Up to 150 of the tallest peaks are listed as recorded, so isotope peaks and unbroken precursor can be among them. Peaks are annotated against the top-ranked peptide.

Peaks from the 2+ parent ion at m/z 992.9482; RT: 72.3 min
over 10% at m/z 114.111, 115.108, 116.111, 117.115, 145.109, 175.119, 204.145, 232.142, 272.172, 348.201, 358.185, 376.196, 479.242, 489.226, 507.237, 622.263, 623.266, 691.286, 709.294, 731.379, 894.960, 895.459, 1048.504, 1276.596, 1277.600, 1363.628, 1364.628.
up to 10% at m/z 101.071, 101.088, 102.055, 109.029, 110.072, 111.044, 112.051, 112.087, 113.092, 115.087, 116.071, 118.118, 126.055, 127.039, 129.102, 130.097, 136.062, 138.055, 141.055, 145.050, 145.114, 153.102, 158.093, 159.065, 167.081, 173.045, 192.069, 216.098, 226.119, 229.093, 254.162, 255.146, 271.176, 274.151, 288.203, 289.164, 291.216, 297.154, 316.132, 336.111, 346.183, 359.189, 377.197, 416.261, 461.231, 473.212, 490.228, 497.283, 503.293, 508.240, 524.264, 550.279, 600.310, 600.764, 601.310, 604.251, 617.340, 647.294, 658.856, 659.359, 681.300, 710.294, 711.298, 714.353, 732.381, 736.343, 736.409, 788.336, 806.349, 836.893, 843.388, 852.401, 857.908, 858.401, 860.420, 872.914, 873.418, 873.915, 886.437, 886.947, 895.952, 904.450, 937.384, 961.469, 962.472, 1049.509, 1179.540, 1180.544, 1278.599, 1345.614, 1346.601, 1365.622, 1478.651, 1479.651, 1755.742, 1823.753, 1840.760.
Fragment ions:
175.119: y1 +R
288.203: y2 +L
416.261: y3 +Q
503.293: y4 +S
617.340: y5 +N
731.379: y6 +N
860.420: y7 +E
961.469: y8 +T
1048.504: y9 +S
1179.540: y10 +M
1276.596: y11 +P
1363.628: y12 +S
1478.651: y13 +D
232.142: b1 +[iTRAQ4plex]-S
289.164: b2 +G
376.196: b3 +S
507.237: b4 +M
622.263: b5 +D
709.294: b6 +S
806.349: b7 +P
937.384: b8 +M
158.093: y1-NH3
271.176: y2-NH3
600.310: y5-NH3
714.353: y6-NH3
843.388: y7-NH3
1345.614: y12-H2O
1346.601: y12-NH3
358.185: b3-H2O
489.226: b4-H2O
604.251: b5-H2O
691.286: b6-H2O
788.336: b7-H2O
204.145: a1
348.201: a3
479.242: a4
681.300: a6
216.098: internal SQ
229.093: internal NN
316.132: internal SPM
101.071: imm. Q
102.055: imm. E
112.087: imm. R-NH3
145.109: whole tag
114.111: tag reporter
115.108: tag reporter
116.111: tag reporter
117.115: tag reporter
113.092: imm. R-NH3 iso1
118.118: tag reporter iso1
359.189: b3-H2O iso1
377.197: b3 iso1
490.228: b4-H2O iso1
508.240: b4 iso1
623.266: b5 iso1
710.294: b6 iso1
711.298: b6 iso2
732.381: y6 iso1
962.472: y8 iso1
1049.509: y9 iso1
1180.544: y10 iso1
1277.600: y11 iso1
1278.599: y11 iso2
1364.628: y12 iso1
1365.622: y12 iso2
1479.651: y13 iso1
Candidate peptides:
  [iTRAQ4plex]-SGSMDSPMSTENNSQLR | 0.99
Modified residues: an iTRAQ 4-plex tag on the N-terminus | Calculated mass: 1983.8748 Da | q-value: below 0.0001 | Measured neutral mass: 1983.882 Da | Order not shown by the fragments: none

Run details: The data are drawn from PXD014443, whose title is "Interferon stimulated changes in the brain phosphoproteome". Material from Mus musculus was analysed. The sample: material: primary astrocytes; extract: singly phosphorylated peptides; fraction: 2. Proteins were cut into peptides with trypsin. The peptides were measured on Q Exactive.